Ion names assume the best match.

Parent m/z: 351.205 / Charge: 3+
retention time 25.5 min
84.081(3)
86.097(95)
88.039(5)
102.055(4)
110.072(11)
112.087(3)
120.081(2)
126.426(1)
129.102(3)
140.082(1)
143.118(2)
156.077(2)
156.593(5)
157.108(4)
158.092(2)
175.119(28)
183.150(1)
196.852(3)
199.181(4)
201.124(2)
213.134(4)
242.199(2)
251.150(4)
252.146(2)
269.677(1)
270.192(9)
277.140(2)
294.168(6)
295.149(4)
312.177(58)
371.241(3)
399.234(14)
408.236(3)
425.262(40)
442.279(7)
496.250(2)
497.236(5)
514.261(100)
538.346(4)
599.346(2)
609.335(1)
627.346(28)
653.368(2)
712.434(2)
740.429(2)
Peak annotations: 175.119 [y(1) +R], 312.177 [y(2) +H], 156.593 [y(2)++], 425.262 [y(3) +L], 213.134 [y(3)++], 538.346 [y(4) +L], 269.677 [y(4)++], 653.368 [y(5) +D], 270.192 [b(2) +RL], 399.234 [b(3) +E], 514.261 [b(4) +D], 627.346 [b(5) +L], 740.429 [b(6) +L], 157.108 [y(1)-H2O], 158.092 [y(1)-NH3], 294.168 [y(2)-H2O], 295.149 [y(2)-NH3], 408.236 [y(3)-NH3], 496.250 [b(4)-H2O], 497.236 [b(4)-NH3], 609.335 [b(5)-H2O], 242.199 [a(2)], 371.241 [a(3)], 599.346 [a(5)], 712.434 [a(6)], 251.150 [internal LH], 86.097 [immonium L/I], 88.039 [immonium D], 102.055 [immonium E], 110.072 [immonium H], 112.087 [immonium R-NH3]
Leading candidate: RLEDLLHR 0.99
Calculated monoisotopic mass: 1050.5934 Da
Cleavages seen: 6 of 7
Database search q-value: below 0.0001
Protein match: Autophagy-related protein 11 (SMACR_04225, A0A8S8ZU56)
Organism: Sordaria macrospora
Residues the ladder does not order: R1-L2

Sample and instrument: The material is from Sordaria macrospora. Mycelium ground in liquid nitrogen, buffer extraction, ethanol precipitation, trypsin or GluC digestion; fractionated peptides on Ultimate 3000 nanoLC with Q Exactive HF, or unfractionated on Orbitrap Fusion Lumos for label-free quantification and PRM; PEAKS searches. Experimental condition: strain: R19027 (wild type); genotype: wild type; genome: PRJNA391581; material: mycelium; time: 7 days; medium: BMM liquid medium; method: trypsin digestion, pH 8. The protease used was trypsin.